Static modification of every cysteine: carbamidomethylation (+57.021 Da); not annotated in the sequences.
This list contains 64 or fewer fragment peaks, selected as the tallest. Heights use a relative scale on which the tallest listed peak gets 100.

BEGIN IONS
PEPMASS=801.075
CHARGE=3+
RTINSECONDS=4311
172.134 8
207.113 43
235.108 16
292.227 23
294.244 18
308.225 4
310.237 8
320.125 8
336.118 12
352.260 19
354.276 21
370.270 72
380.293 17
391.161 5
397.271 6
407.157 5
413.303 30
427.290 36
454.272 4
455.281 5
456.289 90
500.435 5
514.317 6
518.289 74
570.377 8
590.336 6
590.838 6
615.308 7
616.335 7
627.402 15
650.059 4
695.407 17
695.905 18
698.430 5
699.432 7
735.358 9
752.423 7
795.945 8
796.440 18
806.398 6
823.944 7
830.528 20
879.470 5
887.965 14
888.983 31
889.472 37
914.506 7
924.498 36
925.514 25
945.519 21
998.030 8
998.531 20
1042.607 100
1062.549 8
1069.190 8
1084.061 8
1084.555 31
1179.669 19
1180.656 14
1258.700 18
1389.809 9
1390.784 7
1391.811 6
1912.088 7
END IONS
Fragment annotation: a(2) 207.113, b(2) 235.108, internal GDF 320.125, internal YGD 336.118, internal GDFA 391.161, b(4) 407.157, y(4)-NH3 456.289, y(5) 570.377, y(10)^2 590.336, y(10)^2 isotope 590.838, y(12)^2 695.407, y(12)^2 isotope 695.905, y(13)^2 752.423, y(14)^2 795.945, y(7) 830.528, y(15)^2 888.983, y(16)^2 924.498, y(17)^2 998.030, y(17)^2 isotope 998.531, y(9) 1042.607, y(19)^2 1084.061, y(10) 1179.669, y(12) 1389.809
Top hit: AYGDFAWSNPLHPDIFPGLRK
Assignment confidence: near certain, 99%
Modifications: none | Formula: C114H161N29O29 | Calculated mass: 2400.2015 Da | Intensity explained: 43% | Protein's organism: Homo sapiens

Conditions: The sample comes from Homo sapiens. Conditions of this sample: strain: U2OS; treatment: hydroxyurea; time: 2 h; extract: His10-SUMO-2 conjugate purification (denaturing). The protease used was trypsin. Ion dissociation was performed by HCD.